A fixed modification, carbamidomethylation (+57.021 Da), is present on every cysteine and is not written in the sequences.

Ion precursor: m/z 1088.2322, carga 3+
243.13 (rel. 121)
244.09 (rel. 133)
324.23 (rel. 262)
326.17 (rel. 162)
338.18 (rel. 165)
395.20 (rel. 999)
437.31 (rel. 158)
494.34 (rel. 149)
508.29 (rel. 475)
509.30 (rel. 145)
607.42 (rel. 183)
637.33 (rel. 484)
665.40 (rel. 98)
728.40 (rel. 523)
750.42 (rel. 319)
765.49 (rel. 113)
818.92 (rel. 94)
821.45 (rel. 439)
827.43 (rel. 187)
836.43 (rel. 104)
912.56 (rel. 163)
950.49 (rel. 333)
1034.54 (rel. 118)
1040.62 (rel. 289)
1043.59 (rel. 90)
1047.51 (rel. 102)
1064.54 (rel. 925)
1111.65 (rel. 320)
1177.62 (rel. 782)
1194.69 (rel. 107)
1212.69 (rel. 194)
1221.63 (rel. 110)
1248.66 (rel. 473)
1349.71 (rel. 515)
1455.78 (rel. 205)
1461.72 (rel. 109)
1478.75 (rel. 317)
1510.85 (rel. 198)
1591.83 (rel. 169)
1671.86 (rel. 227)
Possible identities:
* IPIIGLGTFQATNESELETALNEALEIGYR | 0.98
Monoisotopic mass: 3261.6769 Da
Source protein: NADP-dependent oxidoreductase domain-containing protein (PSYICH_LOCUS2307, A0A9P0G430)
Position in protein: 11-40
Organism: Psylliodes chrysocephalus
Stretches of unproven order: I1-I3, G7-T8, T12-E14, S15-E16, Y29-R30
Fragment annotation: 243.13 (internal EL); 244.09 (internal NE); 324.23 (b3); 338.18 (y2); 395.20 (y3); 437.31 (b4); 494.34 (b5); 508.29 (y4); 607.42 (b6); 637.33 (y5); 750.42 (y6); 765.49 (b8); 821.45 (y7); 912.56 (b9); 950.49 (y8); 1040.62 (b10); 1047.51 (y9-NH3); 1064.54 (y9); 1111.65 (b11); 1177.62 (y10); 1194.69 (b12-H2O); 1248.66 (y11); 1349.71 (y12); 1455.78 (b14); 1461.72 (y13-NH3); 1478.75 (y13); 1591.83 (y14); 1671.86 (b16)

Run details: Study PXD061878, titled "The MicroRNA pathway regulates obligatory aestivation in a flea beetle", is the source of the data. organism=Psylliodes chrysocephalus. Sample conditions: material: whole body, adult females (pool of 4). Proteins were subjected to digestion with trypsin. Run on Q Exactive, fragmented with HCD.